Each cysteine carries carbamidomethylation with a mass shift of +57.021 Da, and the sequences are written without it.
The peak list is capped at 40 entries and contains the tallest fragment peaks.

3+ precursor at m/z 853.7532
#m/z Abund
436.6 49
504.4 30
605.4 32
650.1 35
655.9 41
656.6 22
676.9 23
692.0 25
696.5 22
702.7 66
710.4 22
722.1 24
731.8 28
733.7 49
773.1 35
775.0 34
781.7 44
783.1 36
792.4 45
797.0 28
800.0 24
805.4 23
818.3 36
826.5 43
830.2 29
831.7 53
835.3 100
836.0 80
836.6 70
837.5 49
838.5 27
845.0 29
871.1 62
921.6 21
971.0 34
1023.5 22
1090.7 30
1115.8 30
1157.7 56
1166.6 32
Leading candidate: NIDLYDFVNHAELGSPGSDVQLR (0.90)
Molecular formula: C112H171N31O38
Precursor mass error: -0.9 ppm
Intensity explained: 12%
Cleavages seen: 5 of 22
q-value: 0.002
Order not fixed by the main ion series: N1-I2, D3-Y5, D6-N9, H10-L13, G14-S15, P16-R23
Identified fragments: y14 2+ (733.7) | b13 2+ (773.1) | b15 2+ (845.0) | y18 2+ (971.0) | y21 2+ (1166.6)

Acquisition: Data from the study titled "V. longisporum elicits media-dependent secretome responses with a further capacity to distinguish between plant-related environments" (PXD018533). The sample was obtained from Verticillium longisporum. The sample: strain: Vl43; material: culture supernatant (exoproteome); medium: simulated xylem medium; time: 4 days in test medium after 4 days pre-culture. Proteins were proteolysed with trypsin. Acquisition details: instrument LTQ Orbitrap Velos, fragmentation CID. Low-resolution MS/MS; allow 0.5 m/z on fragment masses.